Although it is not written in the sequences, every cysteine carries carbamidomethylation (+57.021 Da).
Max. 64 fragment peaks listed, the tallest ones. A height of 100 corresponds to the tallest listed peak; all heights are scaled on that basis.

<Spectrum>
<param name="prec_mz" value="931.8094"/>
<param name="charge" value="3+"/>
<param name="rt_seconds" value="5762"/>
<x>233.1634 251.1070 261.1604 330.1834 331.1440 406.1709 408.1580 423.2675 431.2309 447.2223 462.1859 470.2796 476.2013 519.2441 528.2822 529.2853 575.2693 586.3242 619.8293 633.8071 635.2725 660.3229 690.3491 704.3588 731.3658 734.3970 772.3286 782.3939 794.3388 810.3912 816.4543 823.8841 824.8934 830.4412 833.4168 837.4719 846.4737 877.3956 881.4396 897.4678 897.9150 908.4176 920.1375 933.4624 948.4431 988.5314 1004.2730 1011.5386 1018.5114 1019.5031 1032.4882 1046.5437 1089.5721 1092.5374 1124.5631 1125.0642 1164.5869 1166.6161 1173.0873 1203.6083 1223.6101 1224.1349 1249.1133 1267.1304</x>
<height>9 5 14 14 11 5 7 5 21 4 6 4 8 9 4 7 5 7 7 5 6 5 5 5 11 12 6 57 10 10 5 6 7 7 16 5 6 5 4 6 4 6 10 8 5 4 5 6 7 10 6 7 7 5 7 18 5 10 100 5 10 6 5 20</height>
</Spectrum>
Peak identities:
y3 +LYK: 423.2675
y4 +Y: 586.3242
y10^2+: 619.8293
y17^2+: 1018.5114
y19^2+ +PD: 1124.5631
y20^2+ +P: 1173.0873
y21^2+ +T: 1223.6101
y22^2+ +S: 1267.1304
b2 +FL: 261.1604
y20-NH3^2+: 1164.5869
b3-H2O: 330.1834
b4-H2O: 431.2309
b5-H2O: 528.2822
a2: 233.1634
y19^2+ isotope: 1125.0642
Call: FLSTPPDYSYALISDVSTHLYLYK
How sure: 0.90
Elemental formula: C133H193N27O39; Theoretical neutral mass: 2792.3949 Da; Mass error: +4.1 ppm; Share of listed intensity explained: 40%; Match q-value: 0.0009; Stretches of unproven order: F1-L2, P6-D7, Y8-S14, D15-L20, L22-K24

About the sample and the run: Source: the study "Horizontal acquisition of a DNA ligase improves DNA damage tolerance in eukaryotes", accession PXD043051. Organism: Adineta vaga. Sample details: material: whole animal soluble protein extract. The peptides result from digestion with trypsin. Run on timsTOF Pro.